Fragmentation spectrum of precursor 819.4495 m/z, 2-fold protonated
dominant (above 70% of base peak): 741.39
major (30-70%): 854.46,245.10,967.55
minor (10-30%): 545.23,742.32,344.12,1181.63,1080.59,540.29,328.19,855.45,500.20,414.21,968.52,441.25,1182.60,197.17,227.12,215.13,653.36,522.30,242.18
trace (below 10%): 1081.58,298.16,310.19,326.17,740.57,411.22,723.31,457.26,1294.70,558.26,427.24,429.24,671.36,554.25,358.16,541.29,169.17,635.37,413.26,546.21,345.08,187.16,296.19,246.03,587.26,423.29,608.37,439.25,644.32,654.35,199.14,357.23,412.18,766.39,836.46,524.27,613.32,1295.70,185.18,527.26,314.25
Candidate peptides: {"EDVLTLLLPVMGDSK(+8.01)": 0.99}
Modified residues: a heavy SILAC label on K15
Molecular formula: C66[13C]6H124N14[15N]2O24S
Calculated mass: 1636.8837 Da
Precursor mass error: +0.5 ppm
Intensity explained: 73%
Protein match: 26S proteasome non-ATPase regulatory subunit 2 (PSMD2, Q13200)
Stretches of unproven order: E1-D2, S14-K15
Marked peaks: 242.18 = y2+, 357.23 = y3+, 414.21 = y4+, 545.23 = y5+, 644.32 = y6+, 741.39 = y7+, 854.46 = y8+, 967.55 = y9+, 1080.59 = y10+, 1181.63 = y11+, 1294.70 = y12+, 245.10 = b2+, 344.12 = b3+, 457.26 = b4+, 558.26 = b5+, 671.36 = b6+, 527.26 = y5-H2O+, 723.31 = y7-H2O+, 836.46 = y8-H2O+, 227.12 = b2-H2O+, 326.17 = b3-H2O+, 439.25 = b4-H2O+, 540.29 = b5-H2O+, 653.36 = b6-H2O+, 766.39 = b7-H2O+, 429.24 = a4+, 541.29 = b5-H2O+ 13C, 546.21 = y5+ 13C, 742.32 = y7+ 13C, 855.45 = y8+ 13C, 968.52 = y9+ 13C, 1081.58 = y10+ 13C, 1182.60 = y11+ 13C, 1295.70 = y12+ 13C

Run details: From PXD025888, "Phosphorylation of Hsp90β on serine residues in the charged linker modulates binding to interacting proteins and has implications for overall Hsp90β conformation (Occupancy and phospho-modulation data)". Organism of origin: Homo sapiens. The instrument used was Orbitrap Fusion. Fragment masses are of low resolution, good to about 0.5 m/z.